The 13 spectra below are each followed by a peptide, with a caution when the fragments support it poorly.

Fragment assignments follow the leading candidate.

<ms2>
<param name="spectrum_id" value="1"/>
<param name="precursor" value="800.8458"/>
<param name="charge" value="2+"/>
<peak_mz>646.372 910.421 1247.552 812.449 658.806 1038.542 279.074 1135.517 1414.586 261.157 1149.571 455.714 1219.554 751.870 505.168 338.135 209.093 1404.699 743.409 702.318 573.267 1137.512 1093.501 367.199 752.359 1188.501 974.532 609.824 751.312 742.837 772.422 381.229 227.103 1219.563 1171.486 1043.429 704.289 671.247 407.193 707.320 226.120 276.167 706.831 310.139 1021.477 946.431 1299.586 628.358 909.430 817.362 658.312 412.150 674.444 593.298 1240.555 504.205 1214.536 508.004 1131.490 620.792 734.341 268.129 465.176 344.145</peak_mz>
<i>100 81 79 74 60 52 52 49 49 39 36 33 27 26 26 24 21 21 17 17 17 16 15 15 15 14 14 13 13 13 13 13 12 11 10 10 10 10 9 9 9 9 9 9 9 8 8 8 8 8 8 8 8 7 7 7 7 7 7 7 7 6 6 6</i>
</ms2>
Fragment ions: [(381.229, "y3"), (646.372, "y6"), (407.193, "y7²⁺"), (910.421, "y8"), (455.714, "y8²⁺"), (1414.586, "y12"), (751.312, "y13²⁺"), (465.176, "b4"), (628.358, "y6-H2O"), (812.449, "y8-H3PO4"), (1038.542, "y10-H3PO4"), (1219.554, "y11-H3PO4"), (658.806, "y12-H3PO4²⁺"), (702.318, "y13-H3PO4²⁺"), (367.199, "b4-H3PO4"), (593.298, "b6-H3PO4"), (209.093, "int PE-H2O"), (227.103, "int PE"), (279.074, "int PT(+79.97)"), (505.168, "int PT(+79.97)PE")]
Sequence: VSPT(+79.97)PEPS(+79.97)PPATEK(+4.03)
Confidence: secure
PTMs: phosphorylation on T4, phosphorylation on S8 and a SILAC label on K14 | Theoretical neutral mass: 1599.6772 Da | Backbone bonds with an ion: 7 of 13 | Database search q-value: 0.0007

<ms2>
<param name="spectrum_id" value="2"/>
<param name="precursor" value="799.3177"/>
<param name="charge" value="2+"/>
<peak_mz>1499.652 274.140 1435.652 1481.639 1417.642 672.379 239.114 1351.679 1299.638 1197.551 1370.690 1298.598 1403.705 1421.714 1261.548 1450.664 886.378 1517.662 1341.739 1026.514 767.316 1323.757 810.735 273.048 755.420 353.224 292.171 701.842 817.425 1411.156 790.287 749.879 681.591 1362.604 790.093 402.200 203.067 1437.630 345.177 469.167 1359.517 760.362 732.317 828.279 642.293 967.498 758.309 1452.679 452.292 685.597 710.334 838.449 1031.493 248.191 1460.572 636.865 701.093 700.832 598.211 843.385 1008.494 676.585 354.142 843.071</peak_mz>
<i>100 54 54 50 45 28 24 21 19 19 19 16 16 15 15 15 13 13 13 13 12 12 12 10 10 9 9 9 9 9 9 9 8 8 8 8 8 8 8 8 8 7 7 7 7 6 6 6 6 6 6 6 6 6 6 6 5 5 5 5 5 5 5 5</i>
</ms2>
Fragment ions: [(353.224, "y3"), (452.292, "y4"), (672.379, "y6"), (1359.517, "y11"), (1460.572, "y12"), (239.114, "b2"), (354.142, "b3"), (469.167, "b4"), (598.211, "b5"), (755.420, "y7-H3PO4"), (1031.493, "y9-H3PO4"), (1261.548, "y11-H3PO4"), (1362.604, "y12-H3PO4"), (828.279, "b7-H3PO4"), (767.316, "precursor-CH4SO²⁺")]
Sequence: HTDDEM(+15.99)T(+79.97)GYVATR(+6.02)
Confidence: secure
PTMs: oxidation on M6, phosphorylation on T7 and a heavy SILAC label on R13 | Theoretical neutral mass: 1596.6223 Da | Backbone bonds with an ion: 8 of 12 | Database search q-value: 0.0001

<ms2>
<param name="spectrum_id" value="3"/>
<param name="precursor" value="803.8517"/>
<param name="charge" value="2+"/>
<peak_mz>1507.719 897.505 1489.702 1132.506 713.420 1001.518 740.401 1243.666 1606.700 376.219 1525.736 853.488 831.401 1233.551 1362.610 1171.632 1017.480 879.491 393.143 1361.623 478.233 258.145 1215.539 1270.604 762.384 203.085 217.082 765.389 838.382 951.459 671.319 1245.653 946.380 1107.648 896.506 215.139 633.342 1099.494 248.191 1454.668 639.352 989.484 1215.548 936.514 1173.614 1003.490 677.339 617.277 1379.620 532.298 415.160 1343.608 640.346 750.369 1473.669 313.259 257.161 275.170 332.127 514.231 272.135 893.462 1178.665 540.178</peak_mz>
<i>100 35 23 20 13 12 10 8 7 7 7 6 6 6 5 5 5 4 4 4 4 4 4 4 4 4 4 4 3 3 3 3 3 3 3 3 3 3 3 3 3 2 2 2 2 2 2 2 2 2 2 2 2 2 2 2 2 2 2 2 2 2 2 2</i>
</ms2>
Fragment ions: [(275.170, "y2"), (376.219, "y3"), (272.135, "b2"), (532.298, "b4"), (633.342, "b5"), (762.384, "b6"), (257.161, "y2-H2O"), (258.145, "y2-NH3"), (831.401, "b7-H3PO4"), (1017.480, "b8-H3PO4"), (1132.506, "b9-H3PO4"), (1233.551, "b10-H3PO4"), (617.277, "b10-H3PO4²⁺"), (1361.623, "b11-H3PO4")]
Sequence: RDLFTES(+79.97)WDTQK as its M+1 isotope
Confidence: secure
PTMs: phosphorylation on S7 | Theoretical neutral mass: 1604.6872 Da | Backbone bonds with an ion: 6 of 11 | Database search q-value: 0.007

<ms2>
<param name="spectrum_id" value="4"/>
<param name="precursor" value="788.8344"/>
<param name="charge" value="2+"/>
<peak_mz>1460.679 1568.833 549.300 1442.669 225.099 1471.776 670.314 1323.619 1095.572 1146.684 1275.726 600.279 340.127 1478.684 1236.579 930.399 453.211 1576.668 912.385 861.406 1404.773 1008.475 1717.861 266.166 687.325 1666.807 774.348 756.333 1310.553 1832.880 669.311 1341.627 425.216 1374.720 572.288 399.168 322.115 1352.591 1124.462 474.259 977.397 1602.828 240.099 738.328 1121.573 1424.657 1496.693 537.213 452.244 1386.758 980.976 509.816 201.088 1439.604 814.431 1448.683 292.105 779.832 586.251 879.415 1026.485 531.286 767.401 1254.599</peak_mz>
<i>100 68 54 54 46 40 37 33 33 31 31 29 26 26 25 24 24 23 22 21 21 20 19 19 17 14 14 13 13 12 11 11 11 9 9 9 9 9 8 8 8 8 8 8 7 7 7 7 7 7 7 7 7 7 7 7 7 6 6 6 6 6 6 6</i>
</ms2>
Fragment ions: [(266.166, "y2"), (452.244, "y3"), (549.300, "y4"), (977.397, "y8"), (1124.462, "y9"), (1352.591, "y11"), (1439.604, "y12"), (225.099, "b2"), (340.127, "b3"), (453.211, "b4"), (600.279, "b5"), (774.348, "b7"), (531.286, "y4-H2O"), (879.415, "y8-H3PO4"), (1026.485, "y9-H3PO4"), (1254.599, "y11-H3PO4"), (1341.627, "y12-H3PO4"), (322.115, "b3-H2O"), (756.333, "b7-H2O"), (930.399, "b9-H3PO4"), (425.216, "a4"), (572.288, "a5"), (779.832, "precursor-H2O²⁺"), (1576.668, "precursor"), (399.168, "int PWD")]
Sequence: HSDLFSSSS(+79.97)PWDK(+4.03)
Confidence: uncertain
Next best: HSDLFSSS(+79.97)SPWDK(+4.03), outside chance
The doubt is over which residue is modified.

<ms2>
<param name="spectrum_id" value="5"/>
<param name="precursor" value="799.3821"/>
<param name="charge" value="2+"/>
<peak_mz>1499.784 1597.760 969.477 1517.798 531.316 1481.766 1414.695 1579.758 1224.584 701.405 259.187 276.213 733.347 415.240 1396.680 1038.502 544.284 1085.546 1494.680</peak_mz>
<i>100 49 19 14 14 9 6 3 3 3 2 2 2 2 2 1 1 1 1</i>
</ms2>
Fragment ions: [(415.240, "y3"), (544.284, "y4"), (969.477, "y8"), (276.213, "b2"), (1038.502, "y9-H3PO4"), (1224.584, "y10-H3PO4"), (259.187, "b2-NH3"), (531.316, "b4-H3PO4"), (1085.546, "b9-H3PO4"), (1597.760, "precursor")]
Sequence: LR(+6.02)WS(+79.97)PAQEESFR(+6.02)
Confidence: probable
PTMs: a heavy SILAC label on R2, phosphorylation on S4 and a heavy SILAC label on R12 | Theoretical neutral mass: 1596.7489 Da | Backbone bonds with an ion: 4 of 11 | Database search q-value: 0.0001

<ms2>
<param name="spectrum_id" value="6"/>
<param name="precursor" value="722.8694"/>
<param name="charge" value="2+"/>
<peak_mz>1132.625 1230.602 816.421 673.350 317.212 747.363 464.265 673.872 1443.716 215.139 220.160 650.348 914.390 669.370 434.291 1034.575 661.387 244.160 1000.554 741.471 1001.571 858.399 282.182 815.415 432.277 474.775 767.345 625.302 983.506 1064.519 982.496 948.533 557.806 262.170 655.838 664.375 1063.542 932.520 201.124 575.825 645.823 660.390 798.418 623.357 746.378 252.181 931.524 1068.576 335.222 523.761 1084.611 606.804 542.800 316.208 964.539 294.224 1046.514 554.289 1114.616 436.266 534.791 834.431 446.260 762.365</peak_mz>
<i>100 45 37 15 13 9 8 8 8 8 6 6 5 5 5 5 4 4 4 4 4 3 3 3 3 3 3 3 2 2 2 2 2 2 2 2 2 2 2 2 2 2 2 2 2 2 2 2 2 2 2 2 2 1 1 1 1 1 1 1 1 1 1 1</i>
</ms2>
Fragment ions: [(464.265, "y4"), (650.348, "y5"), (914.390, "y7"), (1046.514, "y8"), (523.761, "y8²⁺"), (1230.602, "y10"), (215.139, "b2"), (262.170, "y2-H2O"), (816.421, "y7-H3PO4"), (948.533, "y8-H3PO4"), (474.775, "y8-H3PO4²⁺"), (1132.625, "y10-H3PO4"), (606.804, "y10-H2O²⁺"), (623.357, "y11-H3PO4²⁺"), (220.160, "int SK(+4.03)"), (317.212, "int PSK(+4.03)"), (767.345, "int PSK(+4.03)PS(+79.97)W")]
Sequence: TLPSK(+4.03)PS(+79.97)WPSEK(+4.03)
Confidence: secure
PTMs: a SILAC label on K5, phosphorylation on S7 and a SILAC label on K12 | Theoretical neutral mass: 1443.7251 Da | Backbone bonds with an ion: 5 of 11 | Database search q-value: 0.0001

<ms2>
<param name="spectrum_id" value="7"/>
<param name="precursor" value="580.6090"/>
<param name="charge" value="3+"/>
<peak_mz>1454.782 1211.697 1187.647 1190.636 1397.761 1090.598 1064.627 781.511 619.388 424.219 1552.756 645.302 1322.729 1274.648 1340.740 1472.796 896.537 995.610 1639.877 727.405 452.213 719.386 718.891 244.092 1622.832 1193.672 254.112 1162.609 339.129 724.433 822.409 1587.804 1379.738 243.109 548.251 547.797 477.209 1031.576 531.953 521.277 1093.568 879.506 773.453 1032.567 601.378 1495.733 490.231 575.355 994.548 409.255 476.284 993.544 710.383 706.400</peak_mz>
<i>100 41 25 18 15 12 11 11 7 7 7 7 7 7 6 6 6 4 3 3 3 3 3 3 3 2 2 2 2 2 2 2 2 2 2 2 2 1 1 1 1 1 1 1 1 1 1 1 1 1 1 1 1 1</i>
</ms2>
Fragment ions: [(243.109, "y2"), (477.209, "y4"), (548.251, "y5"), (645.302, "y6"), (724.433, "b8-H2O"), (547.797, "b11-H3PO4²⁺")]
Sequence: K(+4.03)ASPPSGLWS(+79.97)PAYASH
Confidence: outside chance
Next best: K(+4.03)AS(+79.97)PPSGLWSPAYASH, outside chance; K(+4.03)ASPPS(+79.97)GLWSPAYASH, outside chance
The doubt is over which residue is modified.

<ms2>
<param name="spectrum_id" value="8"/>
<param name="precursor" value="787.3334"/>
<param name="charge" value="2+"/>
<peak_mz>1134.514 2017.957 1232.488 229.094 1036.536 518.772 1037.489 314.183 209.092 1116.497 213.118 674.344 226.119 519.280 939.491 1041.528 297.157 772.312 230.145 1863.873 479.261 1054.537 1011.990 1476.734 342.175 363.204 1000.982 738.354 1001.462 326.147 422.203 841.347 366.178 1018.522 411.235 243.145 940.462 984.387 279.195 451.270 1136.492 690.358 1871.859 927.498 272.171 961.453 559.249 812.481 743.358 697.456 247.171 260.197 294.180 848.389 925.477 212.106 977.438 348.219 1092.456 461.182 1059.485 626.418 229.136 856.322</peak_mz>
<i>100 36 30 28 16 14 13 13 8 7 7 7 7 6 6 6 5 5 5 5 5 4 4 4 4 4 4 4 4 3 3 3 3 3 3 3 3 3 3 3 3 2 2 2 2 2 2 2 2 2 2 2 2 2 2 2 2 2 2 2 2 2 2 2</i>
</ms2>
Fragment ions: [(279.195, "y3"), (772.312, "y7"), (1232.488, "y11"), (229.094, "b3"), (342.175, "b4"), (348.219, "y4-H3PO4"), (674.344, "y7-H3PO4"), (841.347, "y8-H3PO4"), (1134.514, "y11-H3PO4"), (422.203, "b5-NH3"), (314.183, "a4"), (738.354, "precursor-H3PO4²⁺"), (294.180, "int PPV")]
Sequence: GGNLPPVS(+79.97)PNDS(+79.97)GAK(+4.03)
Confidence: favoured

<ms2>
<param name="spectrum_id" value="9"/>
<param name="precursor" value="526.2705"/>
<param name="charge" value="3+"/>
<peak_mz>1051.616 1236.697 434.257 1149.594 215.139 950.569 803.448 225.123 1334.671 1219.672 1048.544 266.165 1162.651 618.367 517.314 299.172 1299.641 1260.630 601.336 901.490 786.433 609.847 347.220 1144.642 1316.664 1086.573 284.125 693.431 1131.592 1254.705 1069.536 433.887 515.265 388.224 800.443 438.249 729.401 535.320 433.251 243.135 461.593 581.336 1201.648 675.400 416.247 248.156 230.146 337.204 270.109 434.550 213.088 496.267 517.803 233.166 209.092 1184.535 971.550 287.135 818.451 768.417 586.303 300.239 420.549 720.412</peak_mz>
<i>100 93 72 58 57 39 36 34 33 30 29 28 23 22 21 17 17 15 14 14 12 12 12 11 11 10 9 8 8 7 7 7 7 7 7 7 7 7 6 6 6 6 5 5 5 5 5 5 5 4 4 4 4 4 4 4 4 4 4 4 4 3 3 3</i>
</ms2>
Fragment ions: [(266.165, "y2"), (337.204, "y3"), (434.257, "y4"), (496.267, "y8²⁺"), (1048.544, "y9"), (1149.594, "y10"), (1334.671, "y12"), (243.135, "b2"), (248.156, "y2-H2O"), (416.247, "y4-H2O"), (950.569, "y9-H3PO4"), (1051.616, "y10-H3PO4"), (1131.592, "y10-H2O"), (1260.630, "y11-NH3"), (1236.697, "y12-H3PO4"), (1316.664, "y12-H2O"), (675.400, "y13-H3PO4²⁺"), (225.123, "b2-H2O"), (215.139, "a2"), (284.125, "int PAD"), (287.135, "int GQT"), (299.172, "int LGQ")]
Sequence: ELGQTGTR(+6.02)LT(+79.97)PADK(+4.03)
Confidence: probable
Next best: ELGQTGT(+79.97)R(+6.02)LTPADK(+4.03), outside chance
The doubt is over which residue is modified.
PTMs: a heavy SILAC label on R8, phosphorylation on T10 and a SILAC label on K14 | Theoretical neutral mass: 1575.7903 Da | Backbone bonds with an ion: 7 of 13

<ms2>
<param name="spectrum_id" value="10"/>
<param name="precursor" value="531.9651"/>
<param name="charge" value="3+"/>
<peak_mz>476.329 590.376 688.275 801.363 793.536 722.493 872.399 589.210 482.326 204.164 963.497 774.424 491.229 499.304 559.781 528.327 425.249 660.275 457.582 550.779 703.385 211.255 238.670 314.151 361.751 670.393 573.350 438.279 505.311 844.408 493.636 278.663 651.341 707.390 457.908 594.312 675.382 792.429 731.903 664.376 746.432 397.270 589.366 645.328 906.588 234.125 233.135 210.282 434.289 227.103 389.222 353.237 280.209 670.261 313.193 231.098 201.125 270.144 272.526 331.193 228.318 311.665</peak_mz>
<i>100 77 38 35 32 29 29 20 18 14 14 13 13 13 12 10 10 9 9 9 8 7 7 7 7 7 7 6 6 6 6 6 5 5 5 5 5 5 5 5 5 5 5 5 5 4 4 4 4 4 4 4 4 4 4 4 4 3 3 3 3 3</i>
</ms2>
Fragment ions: [(280.209, "y2"), (476.329, "y4"), (238.670, "y4²⁺"), (590.376, "y5"), (722.493, "y6"), (361.751, "y6²⁺"), (793.536, "y7"), (397.270, "y7²⁺"), (589.366, "y11²⁺"), (589.210, "b5"), (688.275, "b6"), (801.363, "b7"), (872.399, "b8"), (559.781, "b10²⁺"), (707.390, "b13²⁺"), (573.350, "y5-NH3"), (353.237, "y6-NH3²⁺"), (233.135, "b2-NH3"), (491.229, "b5-H3PO4"), (670.261, "b6-H2O"), (703.385, "b7-H3PO4"), (774.424, "b8-H3PO4"), (550.779, "b10-H2O²⁺"), (844.408, "a8"), (499.304, "precursor-H3PO4³⁺"), (204.164, "int AK(+4.03)")]
Sequence: SR(+6.02)S(+79.97)GDVLAK(+4.03)NPVVR(+6.02)
Confidence: favoured
Next best: S(+79.97)R(+6.02)SGDVLAK(+4.03)NPVVR(+6.02), outside chance
The doubt is over which residue is modified.

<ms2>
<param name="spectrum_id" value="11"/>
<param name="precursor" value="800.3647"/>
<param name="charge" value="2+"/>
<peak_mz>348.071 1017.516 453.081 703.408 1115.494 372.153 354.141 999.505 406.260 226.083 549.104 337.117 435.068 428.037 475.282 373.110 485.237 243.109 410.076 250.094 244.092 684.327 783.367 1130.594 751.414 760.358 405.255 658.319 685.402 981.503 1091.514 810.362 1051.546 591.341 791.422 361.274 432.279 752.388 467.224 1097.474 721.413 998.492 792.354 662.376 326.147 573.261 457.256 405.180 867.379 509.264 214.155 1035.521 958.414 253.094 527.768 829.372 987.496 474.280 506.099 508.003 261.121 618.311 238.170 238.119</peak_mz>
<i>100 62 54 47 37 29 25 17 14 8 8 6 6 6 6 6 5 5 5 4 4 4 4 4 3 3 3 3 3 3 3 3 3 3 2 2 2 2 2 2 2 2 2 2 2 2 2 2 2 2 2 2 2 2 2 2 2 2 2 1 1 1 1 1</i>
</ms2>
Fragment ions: [(760.358, "y8"), (1115.494, "y11"), (244.092, "b2"), (372.153, "b3"), (485.237, "b4"), (591.341, "y7-H3PO4"), (662.376, "y8-H3PO4"), (791.422, "y9-H3PO4"), (1017.516, "y11-H3PO4"), (509.264, "y11-H3PO4²⁺"), (1130.594, "y12-H3PO4"), (226.083, "b2-H2O"), (354.141, "b3-H2O"), (467.224, "b4-H2O")]
Sequence: ENQIPEEAGS(+79.97)SGLGK(+4.03)
Confidence: uncertain
Next best: ENQIPEEAGSS(+79.97)GLGK(+4.03), uncertain
The doubt is over which residue is modified.

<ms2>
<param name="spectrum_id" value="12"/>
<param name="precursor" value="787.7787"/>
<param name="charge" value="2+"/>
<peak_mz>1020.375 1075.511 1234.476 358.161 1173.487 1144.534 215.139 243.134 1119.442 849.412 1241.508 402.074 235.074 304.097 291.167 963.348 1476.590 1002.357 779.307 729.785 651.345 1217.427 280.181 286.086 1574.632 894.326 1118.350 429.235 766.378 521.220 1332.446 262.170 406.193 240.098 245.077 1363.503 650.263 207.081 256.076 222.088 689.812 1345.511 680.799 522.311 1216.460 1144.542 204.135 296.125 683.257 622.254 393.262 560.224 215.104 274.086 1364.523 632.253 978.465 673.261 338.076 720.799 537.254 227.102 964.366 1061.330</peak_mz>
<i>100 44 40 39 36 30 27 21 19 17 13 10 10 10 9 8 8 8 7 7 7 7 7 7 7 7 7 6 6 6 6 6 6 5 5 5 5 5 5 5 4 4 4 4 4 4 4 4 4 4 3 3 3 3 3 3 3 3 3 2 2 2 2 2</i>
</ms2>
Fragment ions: [(280.181, "y2"), (393.262, "y3"), (522.311, "y4"), (651.345, "y5"), (766.378, "y6"), (1173.487, "y9"), (235.074, "b2"), (402.074, "b3"), (262.170, "y2-H2O"), (849.412, "y7-H3PO4"), (978.465, "y8-H3PO4"), (1075.511, "y9-H3PO4"), (304.097, "b3-H3PO4"), (338.076, "b3-CH4SO"), (207.081, "a2")]
Sequence: M(+15.99)SS(+79.97)PET(+79.97)DEEIEK(+4.03)
Confidence: probable
Next best: M(+15.99)S(+79.97)SPET(+79.97)DEEIEK(+4.03), outside chance
The doubt is over which residue is modified.
PTMs: oxidation on M1, phosphorylation on S3, phosphorylation on T6 and a SILAC label on K12 | Theoretical neutral mass: 1573.5446 Da | Backbone bonds with an ion: 7 of 11 | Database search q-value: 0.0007

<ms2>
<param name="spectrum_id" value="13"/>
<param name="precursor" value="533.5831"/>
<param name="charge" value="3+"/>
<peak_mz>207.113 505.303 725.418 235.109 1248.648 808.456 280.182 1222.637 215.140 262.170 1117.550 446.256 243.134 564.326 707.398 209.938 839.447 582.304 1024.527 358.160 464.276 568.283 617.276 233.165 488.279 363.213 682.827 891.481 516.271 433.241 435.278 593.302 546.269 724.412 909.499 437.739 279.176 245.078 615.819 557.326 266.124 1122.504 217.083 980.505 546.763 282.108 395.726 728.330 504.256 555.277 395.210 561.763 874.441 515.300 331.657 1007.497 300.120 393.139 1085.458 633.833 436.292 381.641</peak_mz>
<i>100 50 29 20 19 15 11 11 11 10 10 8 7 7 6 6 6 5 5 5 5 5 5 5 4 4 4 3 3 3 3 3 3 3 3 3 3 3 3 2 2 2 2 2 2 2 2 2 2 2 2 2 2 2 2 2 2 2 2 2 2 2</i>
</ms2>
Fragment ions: [(280.182, "y2"), (395.210, "y3"), (557.326, "y4"), (725.418, "y6"), (363.213, "y6²⁺"), (1007.497, "y8"), (1122.504, "y9"), (561.763, "y9²⁺"), (682.827, "y11²⁺"), (235.109, "b2"), (262.170, "y2-H2O"), (707.398, "y6-H2O"), (808.456, "y7-H3PO4"), (909.499, "y8-H3PO4"), (1024.527, "y9-H3PO4"), (617.276, "y10-H2O²⁺"), (633.833, "y11-H3PO4²⁺"), (207.113, "a2"), (215.140, "int LE-CO"), (217.083, "int DT"), (243.134, "int LE"), (245.078, "int ED"), (358.160, "int LED")]
Sequence: SFLEDTT(+79.97)PAR(+6.02)DEK(+4.03)
Confidence: probable
PTMs: phosphorylation on T7, a heavy SILAC label on R10 and a SILAC label on K13 | Theoretical neutral mass: 1597.7270 Da | Backbone bonds with an ion: 7 of 12

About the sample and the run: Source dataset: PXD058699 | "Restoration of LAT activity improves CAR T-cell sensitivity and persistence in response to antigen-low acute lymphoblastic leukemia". Organism: Homo sapiens. Proteolytic enzyme: trypsin. What were the spectra measured on? Q Exactive HF-X. Note that fragments of known charge are reported as if singly charged.